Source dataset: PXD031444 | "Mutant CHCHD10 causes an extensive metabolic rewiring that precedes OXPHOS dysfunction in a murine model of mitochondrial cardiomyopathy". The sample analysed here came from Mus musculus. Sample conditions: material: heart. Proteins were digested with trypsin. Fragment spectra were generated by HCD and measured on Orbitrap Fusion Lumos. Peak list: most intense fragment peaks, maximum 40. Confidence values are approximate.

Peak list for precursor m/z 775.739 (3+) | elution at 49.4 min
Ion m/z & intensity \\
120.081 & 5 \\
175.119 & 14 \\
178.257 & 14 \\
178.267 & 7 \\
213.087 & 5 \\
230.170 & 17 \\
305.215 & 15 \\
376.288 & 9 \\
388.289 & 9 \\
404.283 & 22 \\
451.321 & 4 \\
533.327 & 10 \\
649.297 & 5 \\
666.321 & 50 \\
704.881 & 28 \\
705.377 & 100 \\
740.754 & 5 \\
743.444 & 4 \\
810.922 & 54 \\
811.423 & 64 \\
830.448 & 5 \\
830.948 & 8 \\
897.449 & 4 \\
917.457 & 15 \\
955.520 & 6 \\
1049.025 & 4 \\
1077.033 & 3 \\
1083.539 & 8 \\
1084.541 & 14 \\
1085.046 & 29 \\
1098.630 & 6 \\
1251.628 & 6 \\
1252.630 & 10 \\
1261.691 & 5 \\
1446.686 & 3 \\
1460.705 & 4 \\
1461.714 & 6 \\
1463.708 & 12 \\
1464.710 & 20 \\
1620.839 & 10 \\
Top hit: (tmtpro)-VEGDPDFYK(tmtpro)PGSSYR
Match confidence: 0.99
Modified residues: a TMTpro tag on the N-terminus and a TMTpro tag on K9
Elemental formula: C93[13C]14H159N21[15N]4O32
Calculated monoisotopic mass: 2324.1934 Da
Share of listed intensity explained: 71%
Fragment annotation: 120.081 imm(F), 175.119 y1+, 213.087 DP internal, 305.215 whole tag, 376.288 a1+, 404.283 b1+, 533.327 b2+, 649.297 y6-NH3+, 666.321 y6+, 704.881 y9++, 705.377 b4+, 743.444 FYK(tmtpro) internal, 810.922 y11++, 811.423 y11++ isotope, 830.448 b9++, 830.948 b9++ isotope, 917.457 b6+, 955.520 PDFYK(tmtpro) internal, 1098.630 y7+, 1261.691 y8+, 1620.839 y11+